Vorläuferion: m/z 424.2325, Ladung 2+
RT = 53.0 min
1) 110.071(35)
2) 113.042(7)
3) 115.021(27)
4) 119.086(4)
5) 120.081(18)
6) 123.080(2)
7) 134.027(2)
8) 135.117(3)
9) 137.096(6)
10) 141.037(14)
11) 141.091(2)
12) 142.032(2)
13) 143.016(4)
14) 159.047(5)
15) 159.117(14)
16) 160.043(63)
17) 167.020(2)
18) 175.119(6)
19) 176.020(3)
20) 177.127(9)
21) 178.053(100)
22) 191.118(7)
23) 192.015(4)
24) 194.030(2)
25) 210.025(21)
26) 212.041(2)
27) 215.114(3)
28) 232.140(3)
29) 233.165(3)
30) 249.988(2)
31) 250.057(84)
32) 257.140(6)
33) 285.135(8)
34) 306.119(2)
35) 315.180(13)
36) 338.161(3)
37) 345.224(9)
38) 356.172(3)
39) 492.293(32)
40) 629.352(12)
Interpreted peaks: 110.071 immonium H, 120.081 immonium F, 175.119 y1, 191.118 a2, 215.114 y2-NH3, 232.140 y2, 315.180 y5²⁺, 338.161 b3-H2O, 345.224 y3, 356.172 b3, 492.293 y4, 629.352 y5
Possible sequences: {"AFHFLGR": "very strong"}
Chemical formula: C41H58N12O8
Calculated monoisotopic mass: 846.4501 Da
Precursor mass error: +0.5 ppm
Cleavage: one end was not made by the enzyme
Residues the ladder does not order: A1-F2

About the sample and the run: Organisms in this study: Acyrthosiphon pisum and Mus musculus. Carbonate membrane enrichment, NEM blocking of free cysteines, Lys-C/trypsin digestion, TMTpro labelling, SDC acid precipitation, DTT de-palmitoylation and iodoacetamide alkylation, high-pH RP fractionation into 20 fractions; nanoLC C18, Orbitrap Exploris 480, HCD. Sample details: material: tissue membrane protein fraction (pooled TMT mix of six tissues); tmt channels: kidney, heart, brain, liver, brown adipose tissue, white adipose tissue (2 replicates each), tissue mixture; extract: SDC-ACE enriched de-palmitoylated peptides; method: TMTpro labelling, high pH RP fractionation, Orbitrap Exploris 480, HCD; fraction: high pH fraction 02. Enzymatic digestion was performed using trypsin. Precursor fragmentation: HCD.